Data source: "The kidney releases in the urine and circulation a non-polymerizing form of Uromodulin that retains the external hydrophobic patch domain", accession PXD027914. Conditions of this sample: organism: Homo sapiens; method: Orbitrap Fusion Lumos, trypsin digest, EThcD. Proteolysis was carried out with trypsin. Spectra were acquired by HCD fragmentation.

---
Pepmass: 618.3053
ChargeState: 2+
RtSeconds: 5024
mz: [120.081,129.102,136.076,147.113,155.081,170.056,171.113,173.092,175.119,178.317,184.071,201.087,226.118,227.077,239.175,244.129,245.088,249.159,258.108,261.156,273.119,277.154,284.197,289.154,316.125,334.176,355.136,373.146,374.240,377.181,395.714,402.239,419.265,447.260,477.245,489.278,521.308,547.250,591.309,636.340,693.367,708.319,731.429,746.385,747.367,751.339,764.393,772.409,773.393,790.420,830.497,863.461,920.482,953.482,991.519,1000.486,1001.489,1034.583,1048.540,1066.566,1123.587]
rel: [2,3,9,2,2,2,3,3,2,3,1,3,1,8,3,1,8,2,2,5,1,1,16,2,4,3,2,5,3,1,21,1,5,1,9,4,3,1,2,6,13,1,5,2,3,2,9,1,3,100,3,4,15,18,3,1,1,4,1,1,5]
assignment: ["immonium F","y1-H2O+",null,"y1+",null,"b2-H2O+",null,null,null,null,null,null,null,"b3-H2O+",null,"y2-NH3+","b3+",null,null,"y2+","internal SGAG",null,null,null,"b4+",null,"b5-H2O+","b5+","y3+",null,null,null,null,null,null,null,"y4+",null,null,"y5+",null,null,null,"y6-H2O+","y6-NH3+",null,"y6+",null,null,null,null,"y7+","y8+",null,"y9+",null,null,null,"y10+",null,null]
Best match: (carb)-GSGAGVQDFLNK (probable)
Mods: carbamylation on the N-terminus
Theoretical neutral mass: 1234.5942 Da
Mass error: +1.5 ppm
Explained intensity: 26%
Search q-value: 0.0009
Residues the ladder does not order: G1-S2